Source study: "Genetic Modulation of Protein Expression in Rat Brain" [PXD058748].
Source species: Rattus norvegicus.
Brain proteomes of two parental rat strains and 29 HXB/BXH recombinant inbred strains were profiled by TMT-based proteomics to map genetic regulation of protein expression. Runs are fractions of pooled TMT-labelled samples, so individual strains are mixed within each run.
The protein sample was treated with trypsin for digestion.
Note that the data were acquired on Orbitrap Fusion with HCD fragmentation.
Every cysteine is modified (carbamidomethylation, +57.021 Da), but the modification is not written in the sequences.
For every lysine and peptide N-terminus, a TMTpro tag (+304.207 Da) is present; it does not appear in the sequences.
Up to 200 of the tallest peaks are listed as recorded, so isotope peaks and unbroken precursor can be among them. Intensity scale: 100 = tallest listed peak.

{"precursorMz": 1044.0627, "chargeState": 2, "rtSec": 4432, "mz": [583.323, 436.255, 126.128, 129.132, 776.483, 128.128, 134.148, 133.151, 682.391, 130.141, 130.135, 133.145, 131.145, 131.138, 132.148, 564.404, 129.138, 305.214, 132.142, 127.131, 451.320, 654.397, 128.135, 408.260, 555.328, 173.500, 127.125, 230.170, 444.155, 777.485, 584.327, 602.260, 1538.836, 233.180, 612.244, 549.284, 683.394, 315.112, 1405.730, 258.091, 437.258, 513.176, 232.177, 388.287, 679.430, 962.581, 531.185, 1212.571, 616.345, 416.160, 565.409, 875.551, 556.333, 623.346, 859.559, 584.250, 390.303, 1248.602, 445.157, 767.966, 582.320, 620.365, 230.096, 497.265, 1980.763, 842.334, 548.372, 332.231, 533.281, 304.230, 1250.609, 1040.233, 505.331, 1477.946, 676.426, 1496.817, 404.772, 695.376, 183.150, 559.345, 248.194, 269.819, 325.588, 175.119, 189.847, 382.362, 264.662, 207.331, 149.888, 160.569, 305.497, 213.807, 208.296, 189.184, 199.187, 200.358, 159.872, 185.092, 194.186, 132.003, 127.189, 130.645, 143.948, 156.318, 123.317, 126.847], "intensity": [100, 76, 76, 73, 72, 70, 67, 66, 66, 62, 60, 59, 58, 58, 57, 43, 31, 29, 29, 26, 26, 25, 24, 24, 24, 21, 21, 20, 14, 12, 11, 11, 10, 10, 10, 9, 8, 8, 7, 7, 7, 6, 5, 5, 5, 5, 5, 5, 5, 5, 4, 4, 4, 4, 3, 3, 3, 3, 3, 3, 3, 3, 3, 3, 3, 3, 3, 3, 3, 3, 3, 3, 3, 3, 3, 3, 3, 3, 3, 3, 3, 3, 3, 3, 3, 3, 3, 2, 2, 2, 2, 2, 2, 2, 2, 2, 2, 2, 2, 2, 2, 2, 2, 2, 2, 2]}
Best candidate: MFVPCGESVPDLK, almost certain, 99%
Modifications: only the fixed ones | Elemental formula: C81[13C]14H153N17[15N]4O26S2 | Mass error: +1.0 ppm | Share of listed intensity explained: 85% | Protein: Proteasome assembly chaperone 2 (Tnfsf5ip1_predicted, A6IXV8) | Residues: 1-13 | Species: Rattus norvegicus | Observed mass: 2086.111 Da | Order not fixed by the main ion series: P4-E7
Peak assignments: {"126.128": "reporter ion", "127.125": "reporter ion", "127.131": "reporter ion", "128.128": "reporter ion", "128.135": "reporter ion", "129.132": "reporter ion", "129.138": "reporter ion", "130.135": "reporter ion", "130.141": "reporter ion", "131.138": "reporter ion", "131.145": "reporter ion", "132.142": "reporter ion", "132.148": "reporter ion", "133.145": "reporter ion", "133.151": "reporter ion", "134.148": "reporter ion", "230.096": "internal PC-CO", "258.091": "internal PC", "305.214": "cleaved tag", "315.112": "internal PCG", "408.260": "a1", "436.255": "b1", "437.258": "b1 M+1", "444.155": "internal PCGE", "445.157": "internal PCGE M+1", "451.320": "y1", "531.185": "internal PCGES", "555.328": "a2", "556.333": "a2 M+1", "564.404": "y2", "565.409": "y2 M+1", "583.323": "b2", "584.327": "b2 M+1", "654.397": "a3", "679.430": "y3", "682.391": "b3", "683.394": "b3 M+1", "776.483": "y4", "777.485": "y4 M+1", "875.551": "y5", "962.581": "y6", "1212.571": "b8", "1405.730": "y10"}